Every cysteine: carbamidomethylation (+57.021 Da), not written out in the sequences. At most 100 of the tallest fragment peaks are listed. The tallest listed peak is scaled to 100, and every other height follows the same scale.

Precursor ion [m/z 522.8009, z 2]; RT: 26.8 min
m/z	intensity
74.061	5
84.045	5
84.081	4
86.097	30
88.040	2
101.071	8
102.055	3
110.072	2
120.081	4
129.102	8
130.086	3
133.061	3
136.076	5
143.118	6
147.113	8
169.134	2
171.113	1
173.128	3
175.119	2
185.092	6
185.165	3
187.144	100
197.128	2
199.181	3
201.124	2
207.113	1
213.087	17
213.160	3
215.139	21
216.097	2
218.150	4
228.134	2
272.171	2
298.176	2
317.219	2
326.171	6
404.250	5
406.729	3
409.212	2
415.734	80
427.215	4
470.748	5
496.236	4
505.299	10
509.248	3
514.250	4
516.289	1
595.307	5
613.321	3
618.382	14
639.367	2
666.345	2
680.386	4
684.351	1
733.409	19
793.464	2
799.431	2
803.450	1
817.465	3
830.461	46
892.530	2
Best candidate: TLPDITSVAK, probability 0.99
Calculated mass: 1043.5863 Da | Error: +0.9 ppm | Cleavages seen: 8 of 9 | Protein: Serine dehydratase-like (SDSL, Q96GA7) | Position in protein: 218-227 | Order not fixed by the main ion series: T1-L2
Interpreted peaks:
a1: 74.061
immonium K-NH3: 84.081
immonium L/I: 86.097
immonium D: 88.040
y1-H2O: 129.102
y1-NH3: 130.086
int(VA-CO): 143.118
y1: 147.113
int(VA): 171.113
int(PD-CO): 185.092
a2: 187.144
b2-H2O: 197.128
y2-NH3: 201.124
int(PD): 213.087
b2: 215.139
y2: 218.150
y3: 317.219
int(LPD): 326.171
y4: 404.250
y8-H2O++: 406.729
b4-H2O: 409.212
y8++: 415.734
b4: 427.215
y5: 505.299
int(PDITS): 514.250
int(PDITSV): 613.321
y6: 618.382
y7: 733.409
y8: 830.461

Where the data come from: Organism: Homo sapiens. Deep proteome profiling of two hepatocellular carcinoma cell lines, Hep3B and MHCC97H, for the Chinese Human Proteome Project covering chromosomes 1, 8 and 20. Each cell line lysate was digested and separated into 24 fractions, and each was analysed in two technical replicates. Sample details: run type: fraction series; strain: Hep3B; material: cells; health: hepatocellular carcinoma; method: Q Exactive, data-dependent LC-MS/MS; fraction: fraction 7. Frag. method: HCD.